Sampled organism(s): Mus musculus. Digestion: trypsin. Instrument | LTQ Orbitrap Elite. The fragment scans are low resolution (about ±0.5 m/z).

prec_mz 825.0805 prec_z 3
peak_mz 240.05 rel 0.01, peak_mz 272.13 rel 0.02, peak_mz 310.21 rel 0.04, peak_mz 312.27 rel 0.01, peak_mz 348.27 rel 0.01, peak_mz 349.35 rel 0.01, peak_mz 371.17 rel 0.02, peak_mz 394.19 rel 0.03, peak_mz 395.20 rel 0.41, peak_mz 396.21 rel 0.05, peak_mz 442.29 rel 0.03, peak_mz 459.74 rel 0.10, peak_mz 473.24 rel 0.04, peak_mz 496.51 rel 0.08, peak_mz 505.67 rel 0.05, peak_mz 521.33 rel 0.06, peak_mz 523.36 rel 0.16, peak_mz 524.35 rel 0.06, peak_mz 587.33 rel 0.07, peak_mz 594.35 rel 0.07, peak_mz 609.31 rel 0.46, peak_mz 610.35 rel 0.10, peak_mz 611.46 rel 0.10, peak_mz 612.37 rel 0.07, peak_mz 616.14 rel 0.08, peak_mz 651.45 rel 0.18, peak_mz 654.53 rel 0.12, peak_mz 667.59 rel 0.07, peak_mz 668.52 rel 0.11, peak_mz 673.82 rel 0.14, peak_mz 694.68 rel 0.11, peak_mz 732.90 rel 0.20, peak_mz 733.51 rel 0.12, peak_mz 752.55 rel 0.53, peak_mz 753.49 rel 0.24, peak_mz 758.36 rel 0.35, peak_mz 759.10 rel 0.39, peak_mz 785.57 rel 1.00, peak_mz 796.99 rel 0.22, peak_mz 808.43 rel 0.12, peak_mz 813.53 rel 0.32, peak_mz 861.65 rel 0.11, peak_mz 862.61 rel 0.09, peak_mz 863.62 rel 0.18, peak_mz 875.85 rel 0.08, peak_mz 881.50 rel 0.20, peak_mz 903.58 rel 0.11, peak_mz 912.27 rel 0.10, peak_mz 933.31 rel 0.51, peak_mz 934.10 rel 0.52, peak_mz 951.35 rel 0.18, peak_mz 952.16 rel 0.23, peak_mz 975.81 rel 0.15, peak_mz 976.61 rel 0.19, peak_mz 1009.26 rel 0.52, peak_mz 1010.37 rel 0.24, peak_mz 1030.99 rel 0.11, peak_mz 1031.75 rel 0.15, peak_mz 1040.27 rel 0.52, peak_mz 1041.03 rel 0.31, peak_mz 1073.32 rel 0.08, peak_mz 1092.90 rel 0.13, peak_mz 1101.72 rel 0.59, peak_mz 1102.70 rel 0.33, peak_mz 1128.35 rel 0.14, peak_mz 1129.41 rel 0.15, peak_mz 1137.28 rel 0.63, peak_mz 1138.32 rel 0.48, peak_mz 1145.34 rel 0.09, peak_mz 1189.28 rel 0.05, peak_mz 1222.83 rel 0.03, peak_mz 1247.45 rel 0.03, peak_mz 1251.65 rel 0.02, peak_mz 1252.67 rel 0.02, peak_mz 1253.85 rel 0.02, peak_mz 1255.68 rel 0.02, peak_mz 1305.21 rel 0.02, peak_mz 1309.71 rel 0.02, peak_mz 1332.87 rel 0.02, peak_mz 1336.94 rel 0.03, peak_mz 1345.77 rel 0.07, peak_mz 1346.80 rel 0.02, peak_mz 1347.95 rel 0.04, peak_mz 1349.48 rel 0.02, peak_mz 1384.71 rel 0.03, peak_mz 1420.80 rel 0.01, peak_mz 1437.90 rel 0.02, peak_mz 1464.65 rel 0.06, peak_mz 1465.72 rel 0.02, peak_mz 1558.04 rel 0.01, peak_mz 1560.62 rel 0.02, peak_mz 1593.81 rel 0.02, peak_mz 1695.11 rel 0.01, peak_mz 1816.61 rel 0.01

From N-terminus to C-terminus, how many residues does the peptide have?
Residue count: 21.

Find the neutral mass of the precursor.
M = (m/z − 1.00728) × 3 = 2472.220 Da.

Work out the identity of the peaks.
y3 +PLR[Label:13C(6)15N(4)] = 395.20; y4 +Q = 523.36; y5 +Q = 651.45; y6 +T = 752.55; y7 +E = 881.50; y10 +LEQ = 1251.65; y11 2+ +K[Label:13C(6)15N(2)] = 694.68; y12 2+ +Q = 758.36; y15 2+ +QEE = 951.35; y16 2+ +D = 1009.26; y17 2+ +Q = 1073.32; y18 2+ +G = 1101.72; y19 2+ +A = 1137.28; b3 +SLA = 272.13; b12 2+ = 668.52; b13 +E = 1464.65; b13 2+ = 732.90; b14 2+ +Q = 796.99; b15 2+ +E = 861.65; b16 2+ +T = 912.27; b17 2+ +Q = 975.81; b18 2+ +Q = 1040.27; b20 2+ +PL = 1145.34; b18-H2O 2+ = 1030.99; y3 isotope = 396.21; y4 isotope = 524.35; y6 isotope = 753.49; b13 isotope = 1465.72

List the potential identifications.
- SLAGQDQEEQK[Label:13C(6)15N(2)]LEQETQQPLR[Label:13C(6)15N(4)]: 0.99

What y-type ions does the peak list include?
y3, y4, y5, y6, y7, y10, y11, y12, y15, y16, y17, y18 and y19.

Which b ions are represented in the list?
b3, b12, b13, b14, b15, b16, b17, b18 and b20.

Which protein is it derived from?
Nestin (Nes, Q6P5H2), residues 1032 to 1052.

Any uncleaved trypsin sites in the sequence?
Count: 0.